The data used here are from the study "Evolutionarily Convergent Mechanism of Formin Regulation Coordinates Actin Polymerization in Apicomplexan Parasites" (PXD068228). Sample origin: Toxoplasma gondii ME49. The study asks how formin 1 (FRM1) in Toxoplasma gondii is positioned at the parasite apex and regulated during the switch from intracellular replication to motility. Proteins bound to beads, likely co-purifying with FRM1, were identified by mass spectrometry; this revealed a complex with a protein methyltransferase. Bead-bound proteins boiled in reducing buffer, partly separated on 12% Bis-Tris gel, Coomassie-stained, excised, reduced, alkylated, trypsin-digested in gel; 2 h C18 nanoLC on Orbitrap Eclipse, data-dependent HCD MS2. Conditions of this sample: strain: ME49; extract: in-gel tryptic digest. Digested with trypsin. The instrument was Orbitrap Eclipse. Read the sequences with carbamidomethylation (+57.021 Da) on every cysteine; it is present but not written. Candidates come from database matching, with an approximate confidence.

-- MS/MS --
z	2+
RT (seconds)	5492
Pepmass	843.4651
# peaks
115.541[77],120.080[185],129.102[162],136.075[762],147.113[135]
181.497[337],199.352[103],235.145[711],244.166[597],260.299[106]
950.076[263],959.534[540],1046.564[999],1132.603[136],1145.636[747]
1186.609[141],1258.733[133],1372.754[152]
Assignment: ALENLVSPASFALTPR (confidence 90%)
Chemical formula: C76H124N20O23
Theoretical neutral mass: 1684.9148 Da
Mass error: +0.5 ppm
Bond coverage: 5 of 15
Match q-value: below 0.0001
Source protein: Uncharacterized protein (TGME49_247050, S8EV82)
Protein positions: 1846-1861
Residues the ladder does not order: A1-E3, P8-R16
Assigned peaks:
* 959.534 = y9
* 1046.564 = y10
* 1145.636 = y11
* 1258.733 = y12
* 1372.754 = y13
* 120.080 = imm F